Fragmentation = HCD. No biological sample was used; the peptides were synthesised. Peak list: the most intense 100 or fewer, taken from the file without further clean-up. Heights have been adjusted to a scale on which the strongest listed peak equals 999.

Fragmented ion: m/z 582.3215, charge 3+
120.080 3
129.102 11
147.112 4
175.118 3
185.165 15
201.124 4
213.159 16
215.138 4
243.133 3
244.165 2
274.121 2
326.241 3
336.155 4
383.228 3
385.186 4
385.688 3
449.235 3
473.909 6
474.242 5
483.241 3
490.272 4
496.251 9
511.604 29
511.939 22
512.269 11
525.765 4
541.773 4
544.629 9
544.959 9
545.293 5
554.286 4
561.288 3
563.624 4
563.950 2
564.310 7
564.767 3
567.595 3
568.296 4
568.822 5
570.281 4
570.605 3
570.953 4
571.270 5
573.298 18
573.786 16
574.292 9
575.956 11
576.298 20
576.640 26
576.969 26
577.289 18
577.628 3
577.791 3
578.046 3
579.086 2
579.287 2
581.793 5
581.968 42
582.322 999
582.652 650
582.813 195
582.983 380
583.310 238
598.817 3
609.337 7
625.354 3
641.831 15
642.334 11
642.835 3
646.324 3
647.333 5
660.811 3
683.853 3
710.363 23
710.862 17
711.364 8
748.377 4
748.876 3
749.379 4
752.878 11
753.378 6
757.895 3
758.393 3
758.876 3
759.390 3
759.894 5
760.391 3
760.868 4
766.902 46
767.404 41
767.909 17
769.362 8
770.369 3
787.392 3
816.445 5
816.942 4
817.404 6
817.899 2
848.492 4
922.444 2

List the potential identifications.
  IVLHSLGQKC[Carbamidomethyl]LSFSR, 99%

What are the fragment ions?
120.080 [imm. F]; 175.118 [y1]; 185.165 [a2]; 213.159 [b2]; 326.241 [b3]; 385.186 [y6(2+)]; 385.688 [y6(2+) iso1]; 449.235 [y7(2+)]; 473.909 [y12(3+)]; 474.242 [y12(3+) iso1]; 496.251 [y4]; 511.604 [y13(3+)]; 511.939 [y13(3+) iso1]; 512.269 [y13(3+) iso2]; 541.773 [y9(2+)]; 544.629 [y14(3+)]; 544.959 [y14(3+) iso1]; 545.293 [y14(3+) iso2]; 568.822 [b10(2+)]; 576.640 [prec-17(3+)]; 576.969 [prec-17(3+) iso1]; 582.322 [prec(3+)]; 582.652 [prec(3+) iso1]; 582.983 [prec(3+) iso2]; 609.337 [y5]; 625.354 [b11(2+)]; 641.831 [y11(2+)]; 642.334 [y11(2+) iso1]; 642.835 [y11(2+) iso2]; 710.363 [y12(2+)]; 710.862 [y12(2+) iso1]; 711.364 [y12(2+) iso2]; 757.895 [y13-18(2+)]; 758.393 [y13-17(2+)]; 766.902 [y13(2+)]; 767.404 [y13(2+) iso1]; 767.909 [y13(2+) iso2]; 769.362 [y6]; 770.369 [y6 iso1]; 816.445 [y14(2+)]; 816.942 [y14(2+) iso1]; 848.492 [b8]